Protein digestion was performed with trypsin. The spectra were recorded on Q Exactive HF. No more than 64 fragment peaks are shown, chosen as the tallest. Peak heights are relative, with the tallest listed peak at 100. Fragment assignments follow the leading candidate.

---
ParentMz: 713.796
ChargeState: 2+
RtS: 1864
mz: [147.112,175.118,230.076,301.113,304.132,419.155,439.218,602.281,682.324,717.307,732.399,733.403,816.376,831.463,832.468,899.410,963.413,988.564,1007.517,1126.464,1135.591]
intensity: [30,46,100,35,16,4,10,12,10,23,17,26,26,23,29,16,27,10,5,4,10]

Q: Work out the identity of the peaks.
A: 147.112 [y1] | 230.076 [b2] | 301.113 [b3] | 439.218 [y3] | 602.281 [y4] | 717.307 [y5] | 816.376 [y6] | 899.410 [y7-CH4SO] | 963.413 [y7] | 1126.464 [y8]

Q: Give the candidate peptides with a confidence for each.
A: DNAYM(+15.99)VDYYEK - 0.99

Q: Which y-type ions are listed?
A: y1, y3, y4, y5, y6, y7 and y8.

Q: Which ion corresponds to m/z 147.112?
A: mz=147.112; ion=y1; description=the last residue (K), charge 1+

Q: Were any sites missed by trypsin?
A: Missed cleavages: none.